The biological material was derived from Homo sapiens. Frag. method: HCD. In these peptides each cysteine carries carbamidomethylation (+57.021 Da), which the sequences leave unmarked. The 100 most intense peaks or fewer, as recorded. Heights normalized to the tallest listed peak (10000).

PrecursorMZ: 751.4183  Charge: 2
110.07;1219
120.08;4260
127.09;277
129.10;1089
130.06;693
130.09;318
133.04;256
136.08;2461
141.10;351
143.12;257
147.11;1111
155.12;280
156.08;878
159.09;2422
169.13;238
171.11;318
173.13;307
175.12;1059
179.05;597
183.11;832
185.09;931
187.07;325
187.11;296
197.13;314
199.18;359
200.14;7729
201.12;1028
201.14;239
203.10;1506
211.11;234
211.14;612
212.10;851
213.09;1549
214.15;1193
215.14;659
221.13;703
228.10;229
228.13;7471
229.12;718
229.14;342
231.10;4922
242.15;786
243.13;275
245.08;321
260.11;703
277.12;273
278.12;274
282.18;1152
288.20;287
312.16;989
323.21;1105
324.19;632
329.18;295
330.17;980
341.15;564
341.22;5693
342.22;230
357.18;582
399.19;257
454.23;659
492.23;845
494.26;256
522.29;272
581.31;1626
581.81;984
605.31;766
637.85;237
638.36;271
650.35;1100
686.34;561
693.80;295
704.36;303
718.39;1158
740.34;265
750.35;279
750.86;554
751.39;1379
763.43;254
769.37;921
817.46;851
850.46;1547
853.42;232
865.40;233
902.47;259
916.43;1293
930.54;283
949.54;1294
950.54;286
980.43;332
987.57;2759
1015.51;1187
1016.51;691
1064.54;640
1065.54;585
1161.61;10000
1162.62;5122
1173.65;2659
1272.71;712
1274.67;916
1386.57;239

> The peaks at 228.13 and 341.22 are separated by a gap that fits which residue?
The residue matching the gap of 113.09 is leucine or isoleucine (L/I), residue mass 113.08.

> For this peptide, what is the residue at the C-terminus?
It is lysine (K).

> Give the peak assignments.
147.11 is y1 +K | 522.29 is y4 +EFV | 650.35 is y5 +Q | 763.43 is y6 +L | 850.46 is y7 +S | 949.54 is y8 +V | 1161.61 is y10 +PD | 581.31 is y10++ | 637.85 is y11++ +L | 228.13 is b2 +NL | 341.22 is b3 +L | 129.10 is y1-H2O | 130.09 is y1-NH3 | 211.11 is b2-NH3 | 323.21 is b3-H2O | 324.19 is b3-NH3 | 200.14 is a2 | 173.13 is SL-CO internal | 183.11 is SL-H2O internal | 185.09 is PD-CO internal | 187.11 is VS internal | 201.12 is SL internal | 211.14 is LP internal | 213.09 is PD internal | 214.15 is LQ-CO internal | 242.15 is LQ internal | 277.12 is EF internal | 312.16 is PDV internal | 329.18 is SLQ internal | 399.19 is PDVS internal | 120.08 is imm F | 201.14 is a2 13C | 229.14 is b2 13C | 342.22 is b3 13C | 581.81 is y10++ 13C | 638.36 is y11++ 13C | 950.54 is y8 13C | 1162.62 is y10 13C

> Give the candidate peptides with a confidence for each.
NLLPDVSLQEFVK
P(correct): 99%

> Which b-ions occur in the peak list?
b2 and b3.